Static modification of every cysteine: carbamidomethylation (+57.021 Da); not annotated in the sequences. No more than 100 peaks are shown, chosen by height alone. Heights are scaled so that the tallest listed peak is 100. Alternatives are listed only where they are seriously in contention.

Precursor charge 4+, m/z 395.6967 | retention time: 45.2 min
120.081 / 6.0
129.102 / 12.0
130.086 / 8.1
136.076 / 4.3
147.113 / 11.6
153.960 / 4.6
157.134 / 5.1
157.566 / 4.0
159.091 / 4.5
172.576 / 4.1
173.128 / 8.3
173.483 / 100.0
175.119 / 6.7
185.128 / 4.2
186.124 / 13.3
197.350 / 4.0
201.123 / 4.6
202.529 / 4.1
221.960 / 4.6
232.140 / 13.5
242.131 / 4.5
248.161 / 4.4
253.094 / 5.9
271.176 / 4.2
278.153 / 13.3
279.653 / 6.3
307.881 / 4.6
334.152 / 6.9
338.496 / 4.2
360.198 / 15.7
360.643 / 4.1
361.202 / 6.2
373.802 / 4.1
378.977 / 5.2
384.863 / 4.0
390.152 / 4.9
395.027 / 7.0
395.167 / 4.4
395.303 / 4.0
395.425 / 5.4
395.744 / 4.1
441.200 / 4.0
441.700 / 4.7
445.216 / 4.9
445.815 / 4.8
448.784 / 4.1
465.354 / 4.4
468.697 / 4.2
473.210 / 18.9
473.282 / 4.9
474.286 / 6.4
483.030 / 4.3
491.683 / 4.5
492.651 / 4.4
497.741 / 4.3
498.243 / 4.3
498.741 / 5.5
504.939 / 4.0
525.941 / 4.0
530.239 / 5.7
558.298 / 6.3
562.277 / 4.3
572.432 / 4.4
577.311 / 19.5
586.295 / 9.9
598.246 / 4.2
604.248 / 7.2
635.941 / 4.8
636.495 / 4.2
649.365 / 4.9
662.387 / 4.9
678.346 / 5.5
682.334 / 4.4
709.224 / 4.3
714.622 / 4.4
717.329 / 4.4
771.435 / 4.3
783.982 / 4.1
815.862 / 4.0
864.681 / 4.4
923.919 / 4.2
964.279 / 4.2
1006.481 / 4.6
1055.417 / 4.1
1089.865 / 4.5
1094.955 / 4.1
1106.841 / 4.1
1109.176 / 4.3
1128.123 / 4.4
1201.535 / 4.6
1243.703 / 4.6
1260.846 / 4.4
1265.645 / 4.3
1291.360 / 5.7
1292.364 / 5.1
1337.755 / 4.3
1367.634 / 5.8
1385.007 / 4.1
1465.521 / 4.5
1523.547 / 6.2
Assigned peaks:
147.113	y1 +K
278.153	y2 +M
530.239	y4 +HD
334.152	y5²⁺ +H
441.200	y7²⁺ +DV
497.741	y8²⁺ +L
498.243	y13³⁺
473.210	b5
586.295	b6 +L
717.329	b13²⁺
129.102	y1-H2O
130.086	y1-NH3
445.216	a5
558.298	a6
Interpretation: SRDGGLLDVHHDMK
Est. probability: 0.90
Formula: C65H106N22O22S; Share of listed intensity explained: 17%; Backbone bonds with an ion: 8 of 13; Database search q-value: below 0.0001; Protein's organism: Chlamydomonas reinhardtii; Measured neutral mass: 1578.758 Da; Order taken from the database: R2-G5, D8-V9, H11-D12

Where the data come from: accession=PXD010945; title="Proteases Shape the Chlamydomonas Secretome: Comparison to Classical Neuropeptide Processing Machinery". The sample comes from Chlamydomonas reinhardtii. Sample details: material: soluble secretome of mating gametes; extract: SDS-PAGE gel slice, tryptic digest. Protease used: trypsin. Setup: Orbitrap Fusion, HCD.